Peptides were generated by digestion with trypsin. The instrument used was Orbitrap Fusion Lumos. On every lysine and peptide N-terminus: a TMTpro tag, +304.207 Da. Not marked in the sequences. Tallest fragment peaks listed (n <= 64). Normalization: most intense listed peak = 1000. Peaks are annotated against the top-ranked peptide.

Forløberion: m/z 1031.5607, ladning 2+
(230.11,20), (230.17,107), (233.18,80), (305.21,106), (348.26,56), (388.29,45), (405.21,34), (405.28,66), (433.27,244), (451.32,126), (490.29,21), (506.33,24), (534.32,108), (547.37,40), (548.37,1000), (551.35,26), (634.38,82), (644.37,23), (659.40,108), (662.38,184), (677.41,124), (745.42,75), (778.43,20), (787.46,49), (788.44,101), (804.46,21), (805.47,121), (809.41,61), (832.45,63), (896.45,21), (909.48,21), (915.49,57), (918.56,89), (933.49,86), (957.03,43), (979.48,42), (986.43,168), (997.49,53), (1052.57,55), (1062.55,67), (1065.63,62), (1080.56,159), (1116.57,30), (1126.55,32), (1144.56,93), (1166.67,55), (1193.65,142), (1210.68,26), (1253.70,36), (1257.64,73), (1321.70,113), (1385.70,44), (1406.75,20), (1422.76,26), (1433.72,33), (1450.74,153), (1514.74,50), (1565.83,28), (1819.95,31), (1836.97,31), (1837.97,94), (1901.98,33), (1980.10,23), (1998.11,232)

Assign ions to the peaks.
mz,ion
451.32,y1
548.37,y2
677.41,y3
805.47,y4
918.56,y5
1065.63,y6
1166.67,y7
1253.70,y8
433.27,b1
534.32,b2
662.38,b3
809.41,b4
896.45,b5
997.49,b6
1144.56,b7
1257.64,b8
1385.70,b9
1514.74,b10
659.40,y3-18
787.46,y4-18
788.44,y4-17
644.37,b3-18
745.42,b4-64
832.45,b5-64
933.49,b6-64
979.48,b6-18
1080.56,b7-64
1126.55,b7-18
1193.65,b8-64
1321.70,b9-64
1450.74,b10-64
405.28,a1
506.33,a2
634.38,a3
1116.57,a7
230.11,internal-TQ
305.21,cleaved tag

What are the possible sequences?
{"QTQM(+15.99)STFIQEPK": 0.99}

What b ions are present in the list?
b1, b2, b3, b4, b5, b6, b7, b8, b9 and b10.

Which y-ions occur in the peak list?
y1, y2, y3, y4, y5, y6, y7 and y8.

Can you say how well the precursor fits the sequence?
Computed m/z 1031.5604, giving +0.3 ppm error.